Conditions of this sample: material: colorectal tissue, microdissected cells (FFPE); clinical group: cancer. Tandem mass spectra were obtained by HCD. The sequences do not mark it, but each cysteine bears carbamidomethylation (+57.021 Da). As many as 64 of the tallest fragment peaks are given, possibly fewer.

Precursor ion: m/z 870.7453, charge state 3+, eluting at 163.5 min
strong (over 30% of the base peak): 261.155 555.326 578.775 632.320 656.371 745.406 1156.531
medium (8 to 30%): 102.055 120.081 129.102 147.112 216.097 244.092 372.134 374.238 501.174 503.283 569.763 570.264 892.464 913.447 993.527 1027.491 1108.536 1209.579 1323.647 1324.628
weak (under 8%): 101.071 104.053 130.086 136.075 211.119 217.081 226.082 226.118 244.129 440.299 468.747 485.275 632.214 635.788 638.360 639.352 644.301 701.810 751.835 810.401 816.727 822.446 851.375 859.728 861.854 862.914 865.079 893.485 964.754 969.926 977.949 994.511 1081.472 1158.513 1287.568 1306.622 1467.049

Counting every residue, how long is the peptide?
Residue count: 22.

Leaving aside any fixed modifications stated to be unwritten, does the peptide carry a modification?
No, nothing to report.

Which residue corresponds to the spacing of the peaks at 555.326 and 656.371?
They sit 101.045 apart, and that matches threonine (T) (residue mass 101.048).

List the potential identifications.
1. ARIVDTPCNEMNTDTFLEEINK (99%)

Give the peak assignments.
102.055 imm(E); 104.053 imm(M); 120.081 imm(F); 129.102 y1-H2O; 130.086 y1-NH3; 147.112 y1; 211.119 b2-NH3; 216.097 int. NT; 217.081 int. DT; 226.082 int. NE-H2O; 244.092 int. NE; 244.129 y2-NH3; 261.155 y2; 372.134 int. PCN; 374.238 y3; 440.299 b4; 485.275 y4-H2O; 501.174 int. PCNE; 503.283 y4; 555.326 b5; 569.763 b10-H2O++; 570.264 b10-NH3++; 578.775 b10++; 632.214 int. PCNEM; 632.320 y5; 635.788 b11-NH3++; 638.360 b6-H2O; 639.352 b6-NH3; 644.301 b11++; 656.371 b6; 745.406 y6; 751.835 b13++; 851.375 b15-NH3++; 865.079 p-NH3+++; 892.464 y7; 913.447 b8; 977.949 y16++; 993.527 y8; 1027.491 b9; 1108.536 y9; 1156.531 b10; 1209.579 y10; 1287.568 b11; 1306.622 y11-NH3; 1323.647 y11